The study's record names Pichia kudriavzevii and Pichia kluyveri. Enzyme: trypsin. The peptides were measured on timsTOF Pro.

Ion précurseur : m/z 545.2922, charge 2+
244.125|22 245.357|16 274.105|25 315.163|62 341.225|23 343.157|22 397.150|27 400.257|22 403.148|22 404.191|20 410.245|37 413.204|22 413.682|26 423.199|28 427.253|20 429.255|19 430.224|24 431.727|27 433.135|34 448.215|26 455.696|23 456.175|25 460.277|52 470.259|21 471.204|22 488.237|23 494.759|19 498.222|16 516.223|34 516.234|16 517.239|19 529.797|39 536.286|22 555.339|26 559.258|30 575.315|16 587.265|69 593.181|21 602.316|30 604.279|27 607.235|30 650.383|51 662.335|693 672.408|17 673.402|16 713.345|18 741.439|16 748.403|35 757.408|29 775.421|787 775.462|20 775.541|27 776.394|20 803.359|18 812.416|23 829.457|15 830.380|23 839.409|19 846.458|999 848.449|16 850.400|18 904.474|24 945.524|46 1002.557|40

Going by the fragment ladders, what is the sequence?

Precursor neutral mass is 1088.570 Da (m/z 545.2922, charge state 2+).

y ions, from the C-terminus, starting at water plus a proton (19.018):
y 460.277: +441.259 = a stretch of undetermined residues
y 575.315: +115.038 = D
y 662.335: +87.020 = S
y 775.421: +113.086 = L/I
y 846.458: +71.037 = A
y 945.524: +99.066 = V
y 1002.557: +57.033 = G
Gap between the last y ion and the whole peptide (MH+): 87.02 = S

b fragments, read from the N-terminus, starting with one proton (1.007):
b 244.125: +243.118 = maybe D + K, or G + W, or R + S; order not shown
b 315.163: +71.038 = A
b 830.380: +515.217 = a stretch of undetermined residues
From the last b ion up to MH+ less water: 241.19 = maybe K + L/I; order not shown

Joining the ladders at b 830.380 and y 460.277: 200.07 = maybe A + E; order not shown

From these steps alone: SGVALSD{200.07}{241.19}. I and L are not distinguished.

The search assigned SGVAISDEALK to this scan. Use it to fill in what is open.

200.07 = EA (calculated 200.080)
241.19 = LK (calculated 241.179)
Peptide mass: 1088.571 Da (calculated).

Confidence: very strong, 99%
Assignments: b3 244.13, b4 315.16, internal SDEA 403.15, b5-18 410.25, y4 460.28, precursor-18(2+) 536.29, y5 575.32, y6 662.34, y7-18 757.41, y7 775.42, b9 830.38, y8 846.46, y9 945.52, y10 1002.56